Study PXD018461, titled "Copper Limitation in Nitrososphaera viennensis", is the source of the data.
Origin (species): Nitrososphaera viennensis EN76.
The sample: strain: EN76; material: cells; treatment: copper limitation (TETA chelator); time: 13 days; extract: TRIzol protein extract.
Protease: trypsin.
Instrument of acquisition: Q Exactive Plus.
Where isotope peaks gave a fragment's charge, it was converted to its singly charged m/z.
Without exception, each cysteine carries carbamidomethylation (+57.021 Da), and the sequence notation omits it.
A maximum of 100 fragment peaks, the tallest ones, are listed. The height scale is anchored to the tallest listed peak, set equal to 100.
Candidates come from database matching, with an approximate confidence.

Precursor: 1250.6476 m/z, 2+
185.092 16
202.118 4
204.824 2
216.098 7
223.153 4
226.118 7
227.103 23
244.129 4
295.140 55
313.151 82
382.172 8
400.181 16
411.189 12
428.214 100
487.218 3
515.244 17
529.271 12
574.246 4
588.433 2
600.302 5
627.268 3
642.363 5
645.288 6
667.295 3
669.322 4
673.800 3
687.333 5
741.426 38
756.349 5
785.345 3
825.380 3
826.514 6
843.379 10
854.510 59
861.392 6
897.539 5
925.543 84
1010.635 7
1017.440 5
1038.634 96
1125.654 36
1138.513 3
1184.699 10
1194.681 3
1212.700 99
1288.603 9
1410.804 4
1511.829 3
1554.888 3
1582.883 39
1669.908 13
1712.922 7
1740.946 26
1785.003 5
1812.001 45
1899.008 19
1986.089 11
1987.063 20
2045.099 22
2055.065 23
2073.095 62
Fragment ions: 244.129 y2 +QP; 428.214 y4 +PS; 515.244 y5 +S; 1288.603 y14; 529.271 b5; 642.363 b6 +L; 741.426 b7 +V; 854.510 b8 +L; 925.543 b9 +A; 1038.634 b10 +L; 1125.654 b11 +S; 1212.700 b12 +S; 1410.804 b14 +PT; 1511.829 b15 +T; 1582.883 b16 +A; 1669.908 b17 +S; 1740.946 b18 +A; 1812.001 b19 +A; 1899.008 b20 +S; 1986.089 b21 +S; 2073.095 b22 +S; 226.118 y2-18; 227.103 y2-17; 313.151 y3-18; 411.189 y4-17; 1194.681 b12-18; 2055.065 b22-18; 826.514 a8; 1010.635 a10; 1184.699 a12; 1554.888 a16; 2045.099 a22; 185.092 internal SP; 216.098 internal SQ; 400.181 internal SPSQ
Call: RTAAELVLALSSPTTASAASSSPSQP
Estimated confidence: 0.99
PTMs: none
Molecular formula: C105H178N30O40
Theoretical neutral mass: 2499.2817 Da
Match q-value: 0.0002
Protein match: Putative PLP-dependent glutamine-scyllo-inositol transaminase (NVIE_023850, A0A060HT36)
Residues: 357-382
Species: Nitrososphaera viennensis